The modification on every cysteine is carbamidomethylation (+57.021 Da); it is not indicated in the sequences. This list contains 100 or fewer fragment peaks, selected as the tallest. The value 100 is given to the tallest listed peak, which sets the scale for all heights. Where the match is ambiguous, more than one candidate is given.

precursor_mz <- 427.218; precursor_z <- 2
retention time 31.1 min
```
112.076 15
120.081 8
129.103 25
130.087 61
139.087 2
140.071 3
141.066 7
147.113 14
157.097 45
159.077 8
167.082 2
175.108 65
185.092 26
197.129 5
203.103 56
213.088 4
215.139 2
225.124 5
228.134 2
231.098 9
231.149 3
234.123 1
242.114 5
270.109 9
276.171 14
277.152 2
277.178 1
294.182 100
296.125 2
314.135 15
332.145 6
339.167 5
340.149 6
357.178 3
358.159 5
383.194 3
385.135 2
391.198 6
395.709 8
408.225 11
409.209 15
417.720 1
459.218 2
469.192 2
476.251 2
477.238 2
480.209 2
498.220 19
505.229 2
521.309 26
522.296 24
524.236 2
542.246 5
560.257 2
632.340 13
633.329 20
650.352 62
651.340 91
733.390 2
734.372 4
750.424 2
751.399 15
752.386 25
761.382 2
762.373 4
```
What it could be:
1) TTEIN(+0.98)FK (confidence 98%)
Mods: deamidation on N5
Molecular formula: C38H60N8O14
Theoretical neutral mass: 852.4229 Da
Explained intensity: 66%
Bond coverage: 6 of 6
Precursor neutral mass: 852.421 Da
Order not shown by the fragments: none
Peaks accounted for: y2 at 294.182, y5 at 651.340, a2 at 175.108, y1-17 at 130.087, b2 at 203.103, b2-18 at 185.092, y6 at 752.386, y1-18 at 129.103, y4 at 522.296, y5-18 at 633.329, b3-18 at 314.135, y3 at 409.209, y2-18 at 276.171, y1 at 147.113, internal TE at 231.098, imm F at 120.081, internal EIN(+0.98)-18 at 340.149, y3-18 at 391.198, b3 at 332.145, b5-18 at 542.246, internal EIN(+0.98) at 358.159, internal TE-18 at 213.088, y6-18 at 734.372, b5 at 560.257, internal EIN(+0.98)F at 505.229, y2-17 at 277.152

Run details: The sample was obtained from Homo sapiens. The digesting enzyme was trypsin. Method used for fragmentation: HCD.